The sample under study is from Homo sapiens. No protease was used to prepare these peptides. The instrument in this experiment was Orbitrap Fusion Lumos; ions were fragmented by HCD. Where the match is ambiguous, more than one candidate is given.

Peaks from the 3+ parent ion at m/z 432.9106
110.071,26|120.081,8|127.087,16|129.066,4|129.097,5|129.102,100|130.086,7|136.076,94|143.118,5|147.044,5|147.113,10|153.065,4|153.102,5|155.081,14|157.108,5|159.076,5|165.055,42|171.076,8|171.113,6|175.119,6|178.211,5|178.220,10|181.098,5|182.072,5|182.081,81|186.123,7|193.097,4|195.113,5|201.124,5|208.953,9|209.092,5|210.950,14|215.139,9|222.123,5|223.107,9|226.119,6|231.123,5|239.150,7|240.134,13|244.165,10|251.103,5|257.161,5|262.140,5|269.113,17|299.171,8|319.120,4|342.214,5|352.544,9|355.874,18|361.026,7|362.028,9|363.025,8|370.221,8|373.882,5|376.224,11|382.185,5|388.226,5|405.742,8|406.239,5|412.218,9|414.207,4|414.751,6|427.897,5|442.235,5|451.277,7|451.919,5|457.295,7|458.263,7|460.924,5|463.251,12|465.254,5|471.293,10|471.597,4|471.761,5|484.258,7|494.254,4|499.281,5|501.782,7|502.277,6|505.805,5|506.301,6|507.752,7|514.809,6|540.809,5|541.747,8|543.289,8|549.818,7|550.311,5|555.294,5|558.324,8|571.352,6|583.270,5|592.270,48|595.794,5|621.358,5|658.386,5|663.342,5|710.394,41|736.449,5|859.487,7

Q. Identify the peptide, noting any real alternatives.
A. KQKSVKEISSY (secure)

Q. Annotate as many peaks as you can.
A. 182.081: y1, 269.113: y2, 257.161: b2, 571.352: b5, 414.751: b7++, 471.293: b8++, 514.809: b9++, 558.324: b10++, 251.103: y2-H2O, 239.150: b2-H2O, 240.134: b2-NH3, 120.081: b2-H2O++, 405.742: b7-H2O++, 406.239: b7-NH3++, 505.805: b9-H2O++, 458.263: int KEIS, 136.076: immonium Y

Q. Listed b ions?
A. b2, b5, b7, b8, b9 and b10.

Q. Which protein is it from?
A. Probable helicase senataxin (SETX, Q7Z333), residues 711 to 721.